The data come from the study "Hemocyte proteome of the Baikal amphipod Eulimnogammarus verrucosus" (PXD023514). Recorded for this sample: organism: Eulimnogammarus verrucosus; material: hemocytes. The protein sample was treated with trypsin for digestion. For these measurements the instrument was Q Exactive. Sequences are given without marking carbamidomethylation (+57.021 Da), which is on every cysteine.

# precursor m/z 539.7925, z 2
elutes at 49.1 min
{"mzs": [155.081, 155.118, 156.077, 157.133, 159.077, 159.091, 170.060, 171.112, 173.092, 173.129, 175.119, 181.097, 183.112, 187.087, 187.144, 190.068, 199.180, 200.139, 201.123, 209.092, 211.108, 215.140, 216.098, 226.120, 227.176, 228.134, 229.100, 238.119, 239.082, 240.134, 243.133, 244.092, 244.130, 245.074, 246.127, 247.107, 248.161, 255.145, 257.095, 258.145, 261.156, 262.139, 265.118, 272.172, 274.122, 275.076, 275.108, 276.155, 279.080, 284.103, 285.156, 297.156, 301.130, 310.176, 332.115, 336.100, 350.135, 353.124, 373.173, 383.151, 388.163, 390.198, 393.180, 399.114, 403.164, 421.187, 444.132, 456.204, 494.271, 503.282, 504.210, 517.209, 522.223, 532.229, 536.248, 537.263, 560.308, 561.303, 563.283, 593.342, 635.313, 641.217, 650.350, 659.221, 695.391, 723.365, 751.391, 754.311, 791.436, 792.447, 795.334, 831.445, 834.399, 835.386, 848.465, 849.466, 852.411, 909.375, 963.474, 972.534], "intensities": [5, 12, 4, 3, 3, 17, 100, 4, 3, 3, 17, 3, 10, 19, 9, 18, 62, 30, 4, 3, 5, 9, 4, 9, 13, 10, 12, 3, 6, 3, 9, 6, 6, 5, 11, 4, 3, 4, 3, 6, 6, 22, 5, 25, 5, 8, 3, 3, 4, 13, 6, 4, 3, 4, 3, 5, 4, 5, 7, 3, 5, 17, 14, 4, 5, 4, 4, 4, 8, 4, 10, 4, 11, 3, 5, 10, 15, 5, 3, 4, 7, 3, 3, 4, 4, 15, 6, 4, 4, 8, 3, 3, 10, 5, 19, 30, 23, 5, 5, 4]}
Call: LLEYGLNEK
Conf.: 99%
Modified residues: none
Chemical formula: C49H79N11O16
Calculated mass: 1077.5706 Da
Error: -0.2 ppm
Cleavages seen: 6 of 8
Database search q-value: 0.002
Measured neutral mass: 1077.570 Da
Order not fixed by the main ion series: E8-K9
Ions assigned:
- 199.18: a(2)
- 227.18: b(2)
- 258.15: y(2)-H2O
- 276.16: y(2)
- 285.16: internal GLN
- 350.14: internal EYG
- 373.17: y(3)-NH3
- 390.20: y(3)
- 503.28: y(4)
- 560.31: y(5)
- 723.37: y(6)
- 834.40: y(7)-H2O
- 835.39: y(7)-NH3
- 852.41: y(7)